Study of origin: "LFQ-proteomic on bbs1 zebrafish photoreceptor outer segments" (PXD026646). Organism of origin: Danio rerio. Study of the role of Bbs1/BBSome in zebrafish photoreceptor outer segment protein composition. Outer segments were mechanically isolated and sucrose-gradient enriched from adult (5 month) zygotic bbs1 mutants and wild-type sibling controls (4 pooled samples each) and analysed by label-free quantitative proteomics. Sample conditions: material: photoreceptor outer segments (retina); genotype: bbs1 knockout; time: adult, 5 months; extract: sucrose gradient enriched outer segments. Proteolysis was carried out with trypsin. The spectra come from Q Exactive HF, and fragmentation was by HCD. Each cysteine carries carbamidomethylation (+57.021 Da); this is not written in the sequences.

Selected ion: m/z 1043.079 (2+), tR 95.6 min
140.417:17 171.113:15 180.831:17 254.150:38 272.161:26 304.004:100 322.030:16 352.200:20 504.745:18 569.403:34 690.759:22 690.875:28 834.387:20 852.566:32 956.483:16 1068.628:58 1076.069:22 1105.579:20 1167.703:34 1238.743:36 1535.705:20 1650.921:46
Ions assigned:
y5: 569.403
y8 +PSV: 852.566
y10 +SE: 1068.628
y11 +V: 1167.703
y12 +A: 1238.743
y16: 1650.921
b3 +ATV: 272.161
b3-H2O: 254.150
AV internal: 171.113
Assignment: ATVYPDSIAVSEPSVPLLVK
Conf.: 90%
Elemental formula: C96H157N21O30 | Calculated mass: 2084.1405 Da | Explained intensity: 49% | Backbone bonds with an ion: 7 of 19 | Organism: Danio rerio | Order not shown by the fragments: A1-V3, P5-I8, S11-E12, P13-V15, P16-K20